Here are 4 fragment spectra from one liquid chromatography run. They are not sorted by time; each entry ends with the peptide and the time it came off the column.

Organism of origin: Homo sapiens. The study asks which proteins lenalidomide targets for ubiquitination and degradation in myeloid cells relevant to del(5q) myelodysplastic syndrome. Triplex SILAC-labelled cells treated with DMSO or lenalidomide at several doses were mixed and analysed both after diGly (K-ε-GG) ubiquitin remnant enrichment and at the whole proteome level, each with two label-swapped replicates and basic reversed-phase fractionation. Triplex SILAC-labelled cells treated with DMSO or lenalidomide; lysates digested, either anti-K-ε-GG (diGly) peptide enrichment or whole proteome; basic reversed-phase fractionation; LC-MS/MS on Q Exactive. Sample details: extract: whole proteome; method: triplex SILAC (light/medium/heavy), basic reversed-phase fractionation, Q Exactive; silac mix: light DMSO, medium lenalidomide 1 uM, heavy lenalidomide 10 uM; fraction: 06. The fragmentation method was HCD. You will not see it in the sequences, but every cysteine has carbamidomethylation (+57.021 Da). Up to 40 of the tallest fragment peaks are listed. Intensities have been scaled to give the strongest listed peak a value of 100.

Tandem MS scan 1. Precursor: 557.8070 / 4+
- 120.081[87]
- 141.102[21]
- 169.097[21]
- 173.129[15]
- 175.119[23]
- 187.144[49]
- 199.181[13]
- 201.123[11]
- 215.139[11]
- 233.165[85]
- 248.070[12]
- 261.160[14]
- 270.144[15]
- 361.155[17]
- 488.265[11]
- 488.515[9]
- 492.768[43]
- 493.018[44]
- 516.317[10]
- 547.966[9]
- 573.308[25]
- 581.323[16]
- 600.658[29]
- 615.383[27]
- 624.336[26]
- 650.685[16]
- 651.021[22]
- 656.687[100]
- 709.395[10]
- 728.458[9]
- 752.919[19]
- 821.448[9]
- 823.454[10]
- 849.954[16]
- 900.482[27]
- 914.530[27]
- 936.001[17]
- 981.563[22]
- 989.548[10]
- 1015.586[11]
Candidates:
* FIPATGHSLRPLDIEFMKR: 0.99
Fragment assignments: Imm-F = 120.081, int(PA-CO) = 141.102, int(PA) = 169.097, int(SL-CO) = 173.129, y1 = 175.119, int(SL) = 201.123, a2 = 233.165, b2 = 261.160, int(PAT) = 270.144, y17++++ = 492.768, y17++++ 13C = 493.018, y13+++ = 547.966, y4 = 581.323, y15+++ = 600.658, y16+++ = 624.336, y17+++ = 656.687, y12++ = 752.919, y13++ = 821.448, y6 = 823.454, y14++ = 849.954, y15++ = 900.482, y16++ = 936.001
tR = 62.8 min

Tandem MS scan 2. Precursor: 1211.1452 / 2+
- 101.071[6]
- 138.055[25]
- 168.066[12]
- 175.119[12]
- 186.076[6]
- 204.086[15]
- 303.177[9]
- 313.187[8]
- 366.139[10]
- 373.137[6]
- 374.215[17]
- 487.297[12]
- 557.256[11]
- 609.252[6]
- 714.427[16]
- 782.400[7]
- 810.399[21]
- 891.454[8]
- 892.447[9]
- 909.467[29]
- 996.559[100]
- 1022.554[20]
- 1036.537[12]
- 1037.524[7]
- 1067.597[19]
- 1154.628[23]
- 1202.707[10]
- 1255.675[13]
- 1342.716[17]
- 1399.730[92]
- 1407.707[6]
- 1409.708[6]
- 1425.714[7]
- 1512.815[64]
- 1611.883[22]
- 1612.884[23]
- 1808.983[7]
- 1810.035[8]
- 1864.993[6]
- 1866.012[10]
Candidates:
* LAQEDGPVVIGSTSAPGQGGILAQR: 0.99
Fragment assignments: Imm-Q = 101.071, y1 = 175.119, y2 = 303.177, b3 = 313.187, int(QED) = 373.137, y3 = 374.215, y4 = 487.297, b5 = 557.256, y7 = 714.427, a8 = 782.400, b8 = 810.399, b9-H2O = 891.454, b9-NH3 = 892.447, b9 = 909.467, y10 = 996.559, b10 = 1022.554, y11 = 1067.597, y12 = 1154.628, y13 = 1255.675, y14 = 1342.716, y15 = 1399.730, b15-H2O = 1407.707, b15 = 1425.714, y16 = 1512.815, y17 = 1611.883, y17 13C = 1612.884
tR = 64.6 min

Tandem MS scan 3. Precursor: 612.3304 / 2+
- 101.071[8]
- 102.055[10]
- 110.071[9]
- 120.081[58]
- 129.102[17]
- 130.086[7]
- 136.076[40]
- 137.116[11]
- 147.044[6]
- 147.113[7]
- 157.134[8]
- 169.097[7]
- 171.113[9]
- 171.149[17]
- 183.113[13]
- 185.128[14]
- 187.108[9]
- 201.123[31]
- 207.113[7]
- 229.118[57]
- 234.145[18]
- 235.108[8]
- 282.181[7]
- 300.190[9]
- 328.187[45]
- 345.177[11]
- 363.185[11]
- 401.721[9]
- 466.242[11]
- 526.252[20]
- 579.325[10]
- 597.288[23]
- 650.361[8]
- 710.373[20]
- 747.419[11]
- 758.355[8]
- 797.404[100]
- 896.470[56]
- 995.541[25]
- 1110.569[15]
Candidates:
* LDVVSLAYESK: 0.99
Fragment assignments: Imm-E = 102.055, y1-H2O = 129.102, y1-NH3 = 130.086, Imm-Y = 136.076, y1 = 147.113, int(LA-CO) = 157.134, int(VS-H2O) = 169.097, int(LA) = 185.128, int(VS) = 187.108, a2 = 201.123, int(AY-CO) = 207.113, b2 = 229.118, y2 = 234.145, int(AY) = 235.108, a3 = 300.190, b3 = 328.187, y3-H2O = 345.177, y3 = 363.185, y4 = 526.252, y5 = 597.288, y6 = 710.373, y7 = 797.404, y8 = 896.470, y9 = 995.541, y10 = 1110.569
tR = 61.7 min

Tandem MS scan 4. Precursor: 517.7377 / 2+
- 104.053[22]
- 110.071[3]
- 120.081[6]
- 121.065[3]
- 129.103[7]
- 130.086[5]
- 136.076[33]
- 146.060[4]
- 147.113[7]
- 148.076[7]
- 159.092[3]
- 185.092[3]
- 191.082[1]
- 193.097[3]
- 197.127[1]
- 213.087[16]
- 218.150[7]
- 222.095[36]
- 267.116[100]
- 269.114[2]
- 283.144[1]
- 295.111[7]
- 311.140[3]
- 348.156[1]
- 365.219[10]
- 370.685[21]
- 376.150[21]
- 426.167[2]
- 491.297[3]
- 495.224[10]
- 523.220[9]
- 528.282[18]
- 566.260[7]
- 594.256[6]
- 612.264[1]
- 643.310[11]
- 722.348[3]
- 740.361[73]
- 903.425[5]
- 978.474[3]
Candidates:
* MYPDYFAK: 0.99
Fragment assignments: Imm-M = 104.053, Imm-F = 120.081, y1-H2O = 129.103, y1-NH3 = 130.086, Imm-Y = 136.076, y1 = 147.113, int(PD-CO) = 185.092, int(PD) = 213.087, y2 = 218.150, a2 = 267.116, int(YF-CO) = 283.144, b2 = 295.111, int(YF) = 311.140, y3 = 365.219, y6++ = 370.685, int(YPD) = 376.150, int(DYF) = 426.167, int(PDYF) = 523.220, y4 = 528.282, int(PDYFA) = 594.256, y5 = 643.310, y6-H2O = 722.348, y6 = 740.361, y7 = 903.425
tR = 47.8 min